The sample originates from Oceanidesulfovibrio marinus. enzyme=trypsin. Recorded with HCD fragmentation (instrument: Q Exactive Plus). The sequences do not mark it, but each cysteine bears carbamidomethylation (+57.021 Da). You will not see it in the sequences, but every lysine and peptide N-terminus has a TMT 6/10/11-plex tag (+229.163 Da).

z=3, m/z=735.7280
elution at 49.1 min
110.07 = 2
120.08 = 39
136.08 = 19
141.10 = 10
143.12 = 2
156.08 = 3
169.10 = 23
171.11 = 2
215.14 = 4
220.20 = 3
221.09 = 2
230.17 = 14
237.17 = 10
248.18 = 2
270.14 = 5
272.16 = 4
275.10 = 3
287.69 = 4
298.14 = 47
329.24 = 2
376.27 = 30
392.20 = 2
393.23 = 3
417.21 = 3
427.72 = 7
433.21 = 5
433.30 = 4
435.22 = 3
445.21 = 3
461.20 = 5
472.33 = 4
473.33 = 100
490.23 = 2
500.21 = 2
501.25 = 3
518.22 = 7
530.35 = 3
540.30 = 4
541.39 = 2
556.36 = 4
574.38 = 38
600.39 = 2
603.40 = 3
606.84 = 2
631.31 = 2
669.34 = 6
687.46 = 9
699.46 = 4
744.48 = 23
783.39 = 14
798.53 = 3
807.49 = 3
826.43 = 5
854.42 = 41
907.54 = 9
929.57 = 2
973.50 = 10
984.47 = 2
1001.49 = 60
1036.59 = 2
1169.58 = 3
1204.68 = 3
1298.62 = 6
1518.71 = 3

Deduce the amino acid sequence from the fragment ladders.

Converting the precursor at m/z 735.7280 (3+) to neutral mass gives 2204.162 Da.

y series, C-terminal residue first, counted from water plus a proton (19.018):
y1 376.27: +357.25 = K(+229.16)
y2 473.33: +97.06 = P
y3 574.38: +101.05 = T
y4 687.46: +113.08 = L/I
y5 744.48: +57.02 = G
y6 907.54: +163.06 = Y
y7 1036.59: +129.05 = E
y9 1204.68: +168.09 = a gap that fits A + P (order open)
Taking the last y ion from MH+ leaves 1000.49 = a gap that this step does not resolve

b ions read from the N-terminal end; the starting point is a proton (1.007):
b1 393.23: +392.22 = Y with the terminal +229.16
b2 540.30: +147.07 = F
b3 669.34: +129.04 = E
b4 783.39: +114.05 = N
b5 854.42: +71.03 = A
b6 1001.49: +147.07 = F
b8 1169.58: +168.09 = a gap that fits A + P (order open)
b9 1298.62: +129.04 = E
b11 1518.71: +220.09 = a gap that fits G + Y (order open)

Result: YFENAF[gap 168.09]EYGLTPK, incomplete where a mass is shown. L = Leu or Ile.

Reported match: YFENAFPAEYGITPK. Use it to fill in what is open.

PA accounts for the 168.09 gap (calc. 168.090).
Its calculated mass is 2204.156 Da, and the precursor gives 2204.162.

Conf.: confident, 99%
Labelled peaks: 473.33 [y2] | 1001.49 [b6] | 298.14 [internal-PAE] | 854.42 [b5] | 120.08 [immonium F] | 574.38 [y3] | 376.27 [y1] | 744.48 [y5] | 169.10 [internal-PA] | 136.08 [immonium Y] | 230.17 [intact tag] | 783.39 [b4] | 237.17 [y2(2+)] | 973.50 [a6] | 141.10 [internal-PA-CO] | 687.46 [y4] | 907.54 [y6] | 518.22 [internal-PAEYG] | 669.34 [b3] | 1298.62 [b9] | 461.20 [internal-PAEY] | 826.43 [a5] | 272.16 [internal-GIT] | 215.14 [internal-IT] | 540.30 [b2] | 556.36 [y3-H2O] | 287.69 [y3(2+)] | 393.23 [b1] | 1518.71 [b11] | 1204.68 [y9] | 1169.58 [b8] | 445.21 [internal-FPAE] | 435.22 [internal-YGIT] | 984.47 [b6-NH3] | 631.31 [internal-PAEYGI] | 143.12 [internal-GI-CO] | 1036.59 [y7] | 171.11 [internal-GI] | 221.09 [internal-YG]